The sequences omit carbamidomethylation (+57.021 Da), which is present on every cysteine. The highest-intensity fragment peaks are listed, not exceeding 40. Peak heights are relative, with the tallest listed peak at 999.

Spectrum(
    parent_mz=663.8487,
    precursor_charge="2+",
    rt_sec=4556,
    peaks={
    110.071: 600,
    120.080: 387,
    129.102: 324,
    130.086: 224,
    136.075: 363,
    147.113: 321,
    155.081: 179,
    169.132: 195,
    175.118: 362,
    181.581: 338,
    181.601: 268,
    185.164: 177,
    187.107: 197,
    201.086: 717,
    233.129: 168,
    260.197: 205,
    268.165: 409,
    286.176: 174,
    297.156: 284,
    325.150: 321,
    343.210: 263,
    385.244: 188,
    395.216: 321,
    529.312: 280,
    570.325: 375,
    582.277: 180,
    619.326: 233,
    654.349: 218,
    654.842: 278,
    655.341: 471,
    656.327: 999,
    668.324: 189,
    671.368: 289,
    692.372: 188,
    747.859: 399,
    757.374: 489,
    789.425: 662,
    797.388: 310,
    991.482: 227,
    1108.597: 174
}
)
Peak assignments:
y7: 656.327
y8 +T: 757.374
b2 +VS: 187.107
b3 +V: 286.176
b4 +V: 385.244
b6 +AN: 570.325
b7 +T: 671.368
b12: 1108.597
y2-H2O: 201.086
b3-H2O: 268.165
b7-NH3: 654.349
precursor-H2O^2: 654.842
precursor-NH3^2: 655.341
Sequence: VSVVANTPSGPVEA
Reliability: 90%
Chemical formula: C57H95N15O21; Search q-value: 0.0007; Source protein: Collagen alpha-3(VI) chain (COL6A3, P12111); Protein's organism: Homo sapiens; Measured neutral mass: 1325.683 Da; Peptide ends: one end was not made by the enzyme; Residues the ladder does not order: V1-S2, A5-N6, P8-V12, E13-A14

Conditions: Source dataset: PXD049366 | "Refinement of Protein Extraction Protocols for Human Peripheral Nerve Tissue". The sample under study is from Homo sapiens. The sample: material: sural nerve tissue, fresh frozen; extract: RIPA buffer then 8 M urea, Bullet Blender; dose: 4700 µg tissue. Enzymatic digestion was performed using trypsin. Acquired on Orbitrap Eclipse with HCD.